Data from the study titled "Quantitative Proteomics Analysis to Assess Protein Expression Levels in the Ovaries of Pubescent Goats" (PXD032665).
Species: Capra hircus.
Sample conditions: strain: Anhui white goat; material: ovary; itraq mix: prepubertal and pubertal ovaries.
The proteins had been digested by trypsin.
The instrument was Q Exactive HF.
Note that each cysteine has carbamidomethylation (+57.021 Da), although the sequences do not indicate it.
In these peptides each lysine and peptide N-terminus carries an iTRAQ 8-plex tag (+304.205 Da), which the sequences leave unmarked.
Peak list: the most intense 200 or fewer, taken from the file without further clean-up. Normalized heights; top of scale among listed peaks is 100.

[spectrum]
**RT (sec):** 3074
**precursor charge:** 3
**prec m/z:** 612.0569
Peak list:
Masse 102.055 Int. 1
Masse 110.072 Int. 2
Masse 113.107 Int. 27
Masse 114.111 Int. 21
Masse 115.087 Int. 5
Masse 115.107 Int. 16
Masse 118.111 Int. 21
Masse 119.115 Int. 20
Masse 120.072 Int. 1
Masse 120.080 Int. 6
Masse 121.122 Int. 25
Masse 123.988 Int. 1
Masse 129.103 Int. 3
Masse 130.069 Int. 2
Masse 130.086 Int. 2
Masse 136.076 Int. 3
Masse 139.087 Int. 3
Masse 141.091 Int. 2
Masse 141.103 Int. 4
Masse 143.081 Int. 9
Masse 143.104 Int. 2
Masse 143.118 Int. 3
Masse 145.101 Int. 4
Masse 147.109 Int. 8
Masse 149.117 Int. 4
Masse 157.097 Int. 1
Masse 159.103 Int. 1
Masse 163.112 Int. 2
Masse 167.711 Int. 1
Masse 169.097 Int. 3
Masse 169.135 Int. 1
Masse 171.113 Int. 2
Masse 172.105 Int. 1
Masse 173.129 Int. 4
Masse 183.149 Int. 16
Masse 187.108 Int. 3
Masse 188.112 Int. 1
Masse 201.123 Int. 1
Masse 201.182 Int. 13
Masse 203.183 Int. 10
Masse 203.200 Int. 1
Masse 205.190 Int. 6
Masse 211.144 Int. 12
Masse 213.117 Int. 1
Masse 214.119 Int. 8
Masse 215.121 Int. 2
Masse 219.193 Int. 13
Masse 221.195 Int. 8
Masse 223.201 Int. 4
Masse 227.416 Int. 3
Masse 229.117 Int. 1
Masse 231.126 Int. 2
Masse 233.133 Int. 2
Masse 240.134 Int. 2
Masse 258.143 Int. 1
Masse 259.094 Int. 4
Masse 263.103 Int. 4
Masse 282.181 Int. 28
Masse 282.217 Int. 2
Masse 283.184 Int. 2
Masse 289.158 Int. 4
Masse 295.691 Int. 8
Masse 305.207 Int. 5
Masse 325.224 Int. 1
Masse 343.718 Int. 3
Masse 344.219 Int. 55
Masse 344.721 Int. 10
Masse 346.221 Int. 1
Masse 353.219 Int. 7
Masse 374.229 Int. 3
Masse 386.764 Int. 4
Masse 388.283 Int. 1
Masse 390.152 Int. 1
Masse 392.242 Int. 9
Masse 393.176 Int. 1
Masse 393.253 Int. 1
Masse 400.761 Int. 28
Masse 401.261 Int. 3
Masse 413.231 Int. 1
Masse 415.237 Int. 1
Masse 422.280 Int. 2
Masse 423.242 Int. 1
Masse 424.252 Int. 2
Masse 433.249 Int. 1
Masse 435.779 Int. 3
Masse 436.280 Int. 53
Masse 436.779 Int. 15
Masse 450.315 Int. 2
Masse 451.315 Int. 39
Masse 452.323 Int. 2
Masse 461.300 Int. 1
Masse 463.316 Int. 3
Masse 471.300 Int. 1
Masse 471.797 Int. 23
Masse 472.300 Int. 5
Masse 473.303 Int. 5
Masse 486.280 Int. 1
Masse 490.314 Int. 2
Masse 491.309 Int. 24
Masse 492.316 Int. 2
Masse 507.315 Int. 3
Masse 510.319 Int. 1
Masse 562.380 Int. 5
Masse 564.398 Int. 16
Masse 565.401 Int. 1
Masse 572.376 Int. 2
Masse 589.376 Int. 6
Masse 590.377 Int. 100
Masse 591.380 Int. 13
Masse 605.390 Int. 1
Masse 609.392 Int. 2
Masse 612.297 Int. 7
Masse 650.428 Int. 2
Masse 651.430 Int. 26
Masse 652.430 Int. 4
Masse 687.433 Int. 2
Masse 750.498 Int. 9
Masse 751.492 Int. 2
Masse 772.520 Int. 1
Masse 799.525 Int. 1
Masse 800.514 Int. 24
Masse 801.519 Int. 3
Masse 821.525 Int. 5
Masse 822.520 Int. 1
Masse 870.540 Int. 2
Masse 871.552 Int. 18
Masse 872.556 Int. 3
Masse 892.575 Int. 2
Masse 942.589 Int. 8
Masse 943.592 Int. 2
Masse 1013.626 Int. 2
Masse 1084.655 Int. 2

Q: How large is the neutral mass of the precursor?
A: 1833.149 Da [(m/z − 1.00728) × 3].

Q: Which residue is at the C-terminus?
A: Lysine (K)

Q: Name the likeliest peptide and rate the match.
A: SVVPIAAAAVSLK
How sure: 99%

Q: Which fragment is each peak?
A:
- 113.107: reporter ion
- 114.111: reporter ion
- 115.107: reporter ion
- 118.111: reporter ion
- 119.115: reporter ion
- 121.122: reporter ion
- 214.119: int. AAA
- 215.121: int. AAA 13C
- 240.134: int. AVS-H2O
- 258.143: int. AVS
- 282.181: int. PIA
- 283.184: int. PIA 13C
- 392.242: b1+
- 424.252: int. PIAAA
- 451.315: y1+
- 463.316: a2+
- 491.309: b2+
- 492.316: b2+ 13C
- 562.380: a3+
- 564.398: y2+
- 565.401: y2+ 13C
- 572.376: b3-H2O+
- 590.377: b3+
- 591.380: b3+ 13C
- 651.430: y3+
- 652.430: y3+ 13C
- 687.433: b4+
- 750.498: y4+
- 772.520: a5+
- 800.514: b5+
- 801.519: b5+ 13C
- 821.525: y5+
- 871.552: b6+
- 872.556: b6+ 13C
- 892.575: y6+
- 942.589: b7+
- 943.592: b7+ 13C
- 1013.626: b8+
- 1084.655: b9+

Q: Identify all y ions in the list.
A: y1, y2, y3, y4, y5 and y6.

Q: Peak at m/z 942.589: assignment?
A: You are looking at b7+ at m/z 942.589, which corresponds to the first 7 residues (SVVPIAA), charge 1+.

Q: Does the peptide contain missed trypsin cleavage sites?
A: There are none.